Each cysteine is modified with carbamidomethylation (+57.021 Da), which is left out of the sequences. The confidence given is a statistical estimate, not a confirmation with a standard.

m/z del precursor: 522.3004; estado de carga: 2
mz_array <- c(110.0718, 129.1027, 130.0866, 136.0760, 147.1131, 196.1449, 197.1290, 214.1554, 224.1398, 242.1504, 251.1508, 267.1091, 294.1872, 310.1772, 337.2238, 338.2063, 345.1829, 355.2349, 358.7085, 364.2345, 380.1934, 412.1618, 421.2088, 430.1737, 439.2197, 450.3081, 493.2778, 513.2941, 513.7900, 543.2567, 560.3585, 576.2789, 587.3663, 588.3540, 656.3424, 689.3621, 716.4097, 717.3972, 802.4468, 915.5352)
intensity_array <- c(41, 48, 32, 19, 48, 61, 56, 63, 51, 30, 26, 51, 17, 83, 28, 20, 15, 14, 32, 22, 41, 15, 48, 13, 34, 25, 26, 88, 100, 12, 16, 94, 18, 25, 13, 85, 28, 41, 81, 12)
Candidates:
- QLILHEYK - 0.99
Modified residues: none
Intensity explained: 91%
Neutral mass: 1042.586 Da
Peak labels:
147.1131: y1 +K
310.1772: y2 +Y
439.2197: y3 +E
576.2789: y4 +H
689.3621: y5 +L
345.1829: y5²⁺
802.4468: y6 +I
915.5352: y7 +L
242.1504: b2 +QL
355.2349: b3 +I
129.1027: y1-H2O
130.0866: y1-NH3
421.2088: y3-H2O
224.1398: b2-H2O
337.2238: b3-H2O
338.2063: b3-NH3
450.3081: b4-H2O
587.3663: b5-H2O
588.3540: b5-NH3
294.1872: b5-H2O²⁺
716.4097: b6-H2O
717.3972: b6-NH3
358.7085: b6-H2O²⁺
214.1554: a2
513.2941: precursor-H2O²⁺
513.7900: precursor-NH3²⁺
251.1508: LH internal
267.1091: HE internal
364.2345: ILH internal
380.1934: LHE internal
412.1618: HEY-H2O internal
430.1737: HEY internal
493.2778: ILHE internal
543.2567: LHEY internal
110.0718: H immonium
136.0760: Y immonium

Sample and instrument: This sample is of Homo sapiens origin. These are HCD spectra.